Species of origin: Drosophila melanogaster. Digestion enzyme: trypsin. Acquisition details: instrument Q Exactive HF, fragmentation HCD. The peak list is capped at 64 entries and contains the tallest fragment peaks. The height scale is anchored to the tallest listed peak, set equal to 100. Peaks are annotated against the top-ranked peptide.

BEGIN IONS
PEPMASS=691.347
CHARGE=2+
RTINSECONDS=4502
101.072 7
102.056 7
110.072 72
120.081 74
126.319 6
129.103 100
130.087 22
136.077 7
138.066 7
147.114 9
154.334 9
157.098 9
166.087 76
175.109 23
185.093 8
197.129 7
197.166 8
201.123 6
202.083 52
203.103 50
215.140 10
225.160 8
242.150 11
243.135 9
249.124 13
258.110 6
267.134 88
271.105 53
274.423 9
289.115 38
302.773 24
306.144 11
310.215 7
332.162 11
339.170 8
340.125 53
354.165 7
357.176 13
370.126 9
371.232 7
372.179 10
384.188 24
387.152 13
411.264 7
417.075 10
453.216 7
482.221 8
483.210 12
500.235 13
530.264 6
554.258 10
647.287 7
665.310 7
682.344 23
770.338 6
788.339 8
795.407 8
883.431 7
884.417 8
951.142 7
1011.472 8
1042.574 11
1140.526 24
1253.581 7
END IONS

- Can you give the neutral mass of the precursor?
  Neutral mass: 1380.679 Da; formula: (m/z − 1.00728) × 2.

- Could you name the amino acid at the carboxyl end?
  Phenylalanine (F)

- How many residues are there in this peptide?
  A total of 12 residues.

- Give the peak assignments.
  166.09 → y1+
267.13 → y2+
202.08 → b2+
289.12 → b3+
530.26 → b5+
788.34 → b7+
249.12 → y2-H2O+
271.11 → b3-H2O+
384.19 → b4-H2O+
770.34 → b7-H2O+
682.34 → p-H2O++
354.17 → int(EEL-H2O)
372.18 → int(EEL)
387.15 → int(QEE)
500.24 → int(IQEE)
101.07 → Imm-Q
102.06 → Imm-E
120.08 → Imm-F

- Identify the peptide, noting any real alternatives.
  SNSIQEELLTTF
How sure: near certain, 99%

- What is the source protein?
  Protein Obscurin (Obsc, A8DYP0), residues 4207 to 4218.

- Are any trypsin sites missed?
  No, none.